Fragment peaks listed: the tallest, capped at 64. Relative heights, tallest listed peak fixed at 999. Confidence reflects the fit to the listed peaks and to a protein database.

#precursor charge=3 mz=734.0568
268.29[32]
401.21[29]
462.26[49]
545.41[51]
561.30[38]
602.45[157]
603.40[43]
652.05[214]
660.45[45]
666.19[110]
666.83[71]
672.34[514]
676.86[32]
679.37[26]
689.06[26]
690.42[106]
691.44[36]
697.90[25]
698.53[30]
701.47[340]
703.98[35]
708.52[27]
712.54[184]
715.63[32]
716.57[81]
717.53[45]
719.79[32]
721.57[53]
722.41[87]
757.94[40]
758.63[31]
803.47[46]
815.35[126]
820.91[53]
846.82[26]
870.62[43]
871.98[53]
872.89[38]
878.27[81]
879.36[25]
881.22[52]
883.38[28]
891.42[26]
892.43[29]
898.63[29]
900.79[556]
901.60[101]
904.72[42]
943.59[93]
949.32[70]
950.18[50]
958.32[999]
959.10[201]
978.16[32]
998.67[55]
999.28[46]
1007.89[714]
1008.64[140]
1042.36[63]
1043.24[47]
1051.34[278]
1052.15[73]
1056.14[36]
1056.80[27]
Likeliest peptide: VSVDGNNLVVNGKTIEVSAER (prob. 0.99)
Calculated mass: 2199.1495 Da | Explained intensity: 65% | Protein's organism: Bacillus subtilis | Observed mass: 2199.149 Da | Specificity: one end was not made by the enzyme | Order not fixed by the main ion series: G12-T14, S18-R21
Annotation: 401.21 = b4 | 462.26 = y4 | 545.41 = y10(2+) | 561.30 = y5 | 602.45 = y11(2+) | 652.05 = y12(2+) | 666.19 = y19-H2O(3+) | 672.34 = y19(3+) | 690.42 = y6 | 691.44 = y6+i | 701.47 = y13(2+) | 757.94 = y14(2+) | 803.47 = y7 | 815.35 = y15(2+) | 871.98 = y16(2+) | 900.79 = y17(2+) | 958.32 = y18(2+) | 1007.89 = y19(2+) | 1051.34 = y20(2+)

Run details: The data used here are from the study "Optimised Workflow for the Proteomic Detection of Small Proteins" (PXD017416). The biological material was derived from Bacillus subtilis subsp. subtilis str. 168. The sample: strain: 168 trp+; material: cells (intracellular proteins); extract: Arg-C digest; method: LTQ Orbitrap Elite, CID. Ion dissociation was performed by CID. The fragment scans are low resolution (about ±0.5 m/z).